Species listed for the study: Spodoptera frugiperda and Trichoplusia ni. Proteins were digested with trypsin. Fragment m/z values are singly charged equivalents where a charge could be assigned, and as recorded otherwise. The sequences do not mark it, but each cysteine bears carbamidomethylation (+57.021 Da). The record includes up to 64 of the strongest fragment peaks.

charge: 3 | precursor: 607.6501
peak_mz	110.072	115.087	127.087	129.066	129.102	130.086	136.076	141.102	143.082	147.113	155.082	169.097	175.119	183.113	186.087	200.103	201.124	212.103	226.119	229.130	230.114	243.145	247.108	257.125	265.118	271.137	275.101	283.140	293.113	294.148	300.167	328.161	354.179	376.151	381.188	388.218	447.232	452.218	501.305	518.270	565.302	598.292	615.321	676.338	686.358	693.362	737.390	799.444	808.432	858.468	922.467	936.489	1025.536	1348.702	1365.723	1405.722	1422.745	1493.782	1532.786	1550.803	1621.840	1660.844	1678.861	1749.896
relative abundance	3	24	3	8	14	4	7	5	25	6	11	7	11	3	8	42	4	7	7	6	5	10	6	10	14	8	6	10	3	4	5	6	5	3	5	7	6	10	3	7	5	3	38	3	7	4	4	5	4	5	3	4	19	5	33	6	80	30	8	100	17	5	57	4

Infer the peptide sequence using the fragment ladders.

At charge 3+, a precursor m/z of 607.6501 gives a neutral mass of 1819.928 Da.

y ladder, read from the C-terminal end, beginning with water plus a proton (19.018):
y1 175.119: +156.101 = R
y 447.232: +272.113 = an unread stretch
y 518.270: +71.038 = A
y 615.321: +97.051 = P
y 686.358: +71.037 = A
y 799.444: +113.086 = L/I
y 1025.536: +226.092 = a gap consistent with E + P
y 1365.723: +340.187 = an unread stretch
y 1422.745: +57.022 = G
y 1493.782: +71.037 = A
y 1550.803: +57.021 = G
y 1621.840: +71.037 = A
y 1678.861: +57.021 = G
y 1749.896: +71.035 = A
Intact peptide (MH+) less the final y ion: 71.04 = A

We read the b series from the N-terminus, starting from a proton (1.007):
b2 143.082: +142.075 = a mass that would fit A + A
b3 200.103: +57.021 = G
b4 271.137: +71.034 = A
b5 328.161: +57.024 = G
b 1532.786: +1204.625 = an unread stretch
From the last b ion to the whole peptide (MH+ - H2O): 270.14 = a gap consistent with N + R

Between the cleavages of b 1532.786 and y 447.232, by the precursor mass: 158.07 = a gap consistent with A + S, or G + T
Between the cleavages of b 1532.786 and y 175.119, by the precursor mass: 114.04 = N

Reading, N- to C-terminus: AAGAGAG[340.187 Da][226.092 Da]LAPA[158.07 Da]NR (unresolved stretches are given as masses). L = Leu or Ile.

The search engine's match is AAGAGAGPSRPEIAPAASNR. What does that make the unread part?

PSR accounts for the 340.187 gap (calc. 340.186).
PE accounts for the 226.092 gap (calc. 226.095).
AS accounts for the 158.07 gap (calc. 158.069).
Whole peptide: calculated 1819.929 Da, measured 1819.928.

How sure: secure, 99%
Fragment ions: 115.09 [a2], 127.09 [internal GP-CO], 129.07 [internal AG], 141.10 [internal AP-CO], 143.08 [b2], 155.08 [internal GP], 169.10 [internal AP], 175.12 [y1], 186.09 [internal GAG], 200.10 [b3], 212.10 [internal AAS-H2O], 226.12 [internal AGP], 230.11 [internal AAS], 243.15 [a4], 257.13 [internal AGAG], 271.14 [b4], 283.14 [internal GAGP], 300.17 [a5], 328.16 [b5], 381.19 [b6-H2O], 447.23 [y4], 518.27 [y5], 598.29 [y6-NH3], 615.32 [y6], 686.36 [y7], 799.44 [y8], 1025.54 [y10], 1348.70 [y13-NH3], 1365.72 [y13], 1405.72 [y14-NH3], 1422.75 [y14], 1493.78 [y15], 1532.79 [b18], 1550.80 [y16], 1621.84 [y17], 1660.84 [y18-H2O], 1678.86 [y18], 1749.90 [y19]